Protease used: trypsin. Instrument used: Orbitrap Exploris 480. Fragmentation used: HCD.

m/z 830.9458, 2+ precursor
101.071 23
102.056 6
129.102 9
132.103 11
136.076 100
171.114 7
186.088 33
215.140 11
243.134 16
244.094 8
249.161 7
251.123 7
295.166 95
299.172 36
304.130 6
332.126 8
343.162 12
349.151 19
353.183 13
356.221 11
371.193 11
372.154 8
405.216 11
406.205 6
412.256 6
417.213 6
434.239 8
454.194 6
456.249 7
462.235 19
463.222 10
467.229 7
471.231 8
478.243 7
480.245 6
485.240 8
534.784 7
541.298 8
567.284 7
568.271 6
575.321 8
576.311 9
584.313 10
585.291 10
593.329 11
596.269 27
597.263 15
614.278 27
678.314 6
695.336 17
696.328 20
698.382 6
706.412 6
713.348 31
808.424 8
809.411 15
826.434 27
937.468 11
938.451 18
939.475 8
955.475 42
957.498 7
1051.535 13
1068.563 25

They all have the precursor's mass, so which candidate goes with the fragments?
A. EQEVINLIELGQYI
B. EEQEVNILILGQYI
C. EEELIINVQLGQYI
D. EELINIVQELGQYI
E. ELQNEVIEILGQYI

Best fit: E

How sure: confident
Fragment matches: Q immonium = 101.071; a(1) = 102.056; y(1) = 132.103; Y immonium = 136.076; LG internal = 171.114; GQ internal = 186.088; a(2) = 215.140; b(2) = 243.134; NE internal = 244.094; y(2) = 295.166; LGQ internal = 299.172; NEV internal = 343.162; GQY internal = 349.151; b(3)-H2O = 353.183; IEI internal = 356.221; b(3) = 371.193; QNE internal = 372.154; y(3)-H2O = 405.216; ILGQ internal = 412.256; NEVI internal = 456.249; y(4)-H2O = 462.235; y(4)-NH3 = 463.222; b(4)-H2O = 467.229; y(4) = 480.245; b(4) = 485.240; y(5)-NH3 = 576.311; y(5) = 593.329; b(5)-H2O = 596.269; b(5) = 614.278; b(6)-H2O = 695.336; b(6)-NH3 = 696.328; y(6) = 706.412; b(6) = 713.348; b(7)-H2O = 808.424; b(7)-NH3 = 809.411; b(7) = 826.434; b(8)-H2O = 937.468; b(8)-NH3 = 938.451; b(8) = 955.475; b(9)-NH3 = 1051.535; b(9) = 1068.563